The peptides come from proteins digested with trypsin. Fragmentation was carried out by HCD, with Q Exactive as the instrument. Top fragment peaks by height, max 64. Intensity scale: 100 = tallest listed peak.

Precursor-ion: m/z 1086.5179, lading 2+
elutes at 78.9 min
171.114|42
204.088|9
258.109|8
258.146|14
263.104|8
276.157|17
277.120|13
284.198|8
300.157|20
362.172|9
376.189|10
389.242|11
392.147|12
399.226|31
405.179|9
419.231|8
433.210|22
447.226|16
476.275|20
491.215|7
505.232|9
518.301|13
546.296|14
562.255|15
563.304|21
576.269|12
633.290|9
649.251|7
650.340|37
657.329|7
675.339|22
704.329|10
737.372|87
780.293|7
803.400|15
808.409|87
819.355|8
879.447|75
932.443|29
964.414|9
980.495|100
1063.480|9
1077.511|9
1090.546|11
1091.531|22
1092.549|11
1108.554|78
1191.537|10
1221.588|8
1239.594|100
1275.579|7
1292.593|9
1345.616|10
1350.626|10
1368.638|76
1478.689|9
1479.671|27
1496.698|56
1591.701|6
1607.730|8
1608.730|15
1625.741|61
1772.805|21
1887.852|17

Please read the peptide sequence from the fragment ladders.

Taking the precursor at m/z 1086.5179 with its charge of 2+, we get a neutral mass of 2171.021 Da.

y ions in order from the C-terminus, measured from water plus a proton (19.018):
y2 276.157: +257.139 = possibly E + K, or R + T (order not shown)
y3 389.242: +113.085 = L/I
y4 476.275: +87.033 = S
y5 563.304: +87.029 = S
y6 650.340: +87.036 = S
y7 737.372: +87.032 = S
y8 808.409: +71.037 = A
y9 879.447: +71.038 = A
y10 980.495: +101.048 = T
y11 1108.554: +128.059 = Q
y12 1239.594: +131.040 = M
y13 1368.638: +129.044 = E
Whole peptide (MH+) minus the last y ion: 803.39 = a gap, left open

The b ions, taken from the N-terminus, build up from a proton (1.007):
b2 171.114: +170.107 = possibly A + V, or G + L/I (order not shown)
b3 284.198: +113.084 = L/I
b4 399.226: +115.028 = D
b5 546.296: +147.070 = F
b6 675.339: +129.043 = E

Joining the ladders at b 675.339 and y 1368.638: 129.06 = E

Combined: [170.107 Da]LDFEEEMQTAASSSSL[257.139 Da]. These steps give only the mass of each gap. L is written for L/I.

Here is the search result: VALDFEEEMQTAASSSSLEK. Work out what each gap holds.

- VA: calculated 170.106, observed 170.107
- EK: calculated 257.138, observed 257.139
Peptide mass: 2170.994 Da (calculated).

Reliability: fairly high, 90%
Explained peaks: y2 at 276.157, y3 at 389.242, y4 at 476.275, y5 at 563.304, y6 at 650.340, y7 at 737.372, y8 at 808.409, y9 at 879.447, y10 at 980.495, y11 at 1108.554, y12 at 1239.594, y13 at 1368.638, b2 at 171.114, b3 at 284.198, b4 at 399.226, b5 at 546.296, b6 at 675.339, y2-H2O at 258.146, y11-H2O at 1090.546, y11-NH3 at 1091.531, y12-H2O at 1221.588, y13-H2O at 1350.626, y14-H2O at 1479.671, b6-H2O at 657.329, b15-H2O at 1591.701, a5 at 518.301, precursor-H2O²⁺ at 1077.511, DF internal at 263.104, FE internal at 277.120, ALD internal at 300.157, LDF internal at 376.189, DFE internal at 392.147, ALDF internal at 447.226, LDFE internal at 505.232